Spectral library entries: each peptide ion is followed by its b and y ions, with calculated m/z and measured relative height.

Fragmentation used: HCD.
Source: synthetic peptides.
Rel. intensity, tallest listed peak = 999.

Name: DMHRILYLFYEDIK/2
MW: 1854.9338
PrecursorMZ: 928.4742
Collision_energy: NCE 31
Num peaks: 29
147.113 192 y(1)
260.197 353 y(2)
375.224 110 y(3)
384.134 21 b(3)
465.237 53 b(7)^2
504.266 73 y(4)
521.779 117 b(8)^2
540.235 46 b(4)
595.313 98 b(9)^2
653.319 32 b(5)
667.330 81 y(5)
676.845 48 b(10)^2
741.366 68 b(11)^2
766.403 108 b(6)
798.879 224 b(12)^2
805.440 22 y(12)^2
814.398 74 y(6)
855.421 15 b(13)^2
870.961 131 y(13)^2
929.466 999 b(7)
1042.550 162 b(8)
1090.546 39 y(8)
1189.619 144 b(9)
1203.630 16 y(9)
1316.714 20 y(10)
1352.682 45 b(10)
1481.725 83 b(11)
1596.752 235 b(12)
1709.836 25 b(13)

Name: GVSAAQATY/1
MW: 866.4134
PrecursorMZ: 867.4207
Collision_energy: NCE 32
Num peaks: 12
157.097 320 b(2)
182.081 242 y(1)
244.129 512 b(3)
283.129 603 y(2)
315.166 604 b(4)
386.203 999 b(5)
482.225 143 y(4)
514.262 274 b(6)
553.262 29 y(5)
585.299 302 b(7)
624.299 19 y(6)
686.347 67 b(8)

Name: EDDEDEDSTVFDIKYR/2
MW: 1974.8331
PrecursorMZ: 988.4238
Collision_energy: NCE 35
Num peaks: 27
175.119 295 y(1)
245.077 635 b(2)
338.182 340 y(2)
360.104 538 b(3)
466.277 491 y(3)
489.146 141 b(4)
564.806 24 y(9)^2
579.361 999 y(4)
604.173 147 b(5)
622.320 22 y(10)^2
686.841 16 y(11)^2
694.388 385 y(5)
733.216 47 b(6)
744.354 10 y(12)^2
808.876 29 y(13)^2
841.457 832 y(6)
848.243 51 b(7)
866.389 17 y(14)^2
935.275 14 b(8)
940.525 467 y(7)
1041.573 326 y(8)
1128.605 562 y(9)
1243.632 459 y(10)
1372.674 230 y(11)
1487.701 209 y(12)
1616.744 27 y(13)
1731.771 18 y(14)

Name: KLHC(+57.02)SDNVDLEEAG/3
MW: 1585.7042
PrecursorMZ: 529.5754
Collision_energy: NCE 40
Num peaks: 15
147.076 525 y(2)
242.186 56 b(2)
371.171 45 b(6)^2
379.245 201 b(3)
428.193 394 b(7)^2
477.727 240 b(8)^2
535.240 999 b(9)^2
539.276 57 b(4)
591.782 96 b(10)^2
741.335 113 b(6)
756.343 130 b(13)^2
855.378 284 b(7)
954.446 105 b(8)
1069.473 444 b(9)
1182.557 86 b(10)

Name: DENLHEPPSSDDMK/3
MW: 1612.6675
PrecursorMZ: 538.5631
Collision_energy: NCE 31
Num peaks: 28
147.113 242 y(1)
245.077 461 b(2)
278.153 780 y(2)
305.135 22 b(5)^2
359.120 149 b(3)
369.656 87 b(6)^2
390.166 155 y(7)^2
393.180 173 y(3)
418.183 69 b(7)^2
438.692 323 y(8)^2
466.709 17 b(8)^2
472.204 60 b(4)
508.207 93 y(4)
510.225 10 b(9)^2
553.741 118 b(10)^2
571.743 204 y(10)^2
595.239 394 y(5)
609.263 224 b(5)
628.285 58 y(11)^2
682.271 677 y(6)
685.306 216 y(12)^2
738.305 483 b(6)
749.828 33 y(13)^2
779.324 752 y(7)
835.358 243 b(7)
876.377 999 y(8)
1005.419 124 y(9)
1142.478 39 y(10)

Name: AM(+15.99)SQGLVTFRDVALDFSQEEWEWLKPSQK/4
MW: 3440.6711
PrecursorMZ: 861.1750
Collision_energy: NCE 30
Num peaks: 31
147.113 261 y(1)
219.080 611 b(2)
306.112 159 b(3)
362.203 61 y(3)
434.170 81 b(4)
443.761 68 y(7)^2
459.256 999 y(4)
587.351 324 y(5)
601.322 140 y(9)^2
661.332 67 b(12)^2
665.843 79 y(10)^2
700.435 164 y(6)
703.344 50 b(7)
730.364 94 y(11)^2
753.393 52 b(14)^2
794.394 145 y(12)^2
810.906 102 b(15)^2
837.910 83 y(13)^2
886.515 246 y(7)
911.444 140 y(14)^2
913.785 236 y(22)^3
946.808 145 y(23)^3
968.957 114 y(15)^2
1003.510 502 y(25)^3
1015.557 213 y(8)
1025.500 101 y(16)^2
1046.196 116 y(26)^3
1061.018 98 y(17)^2
1075.207 696 y(27)^3
1201.636 169 y(9)
1330.679 98 y(10)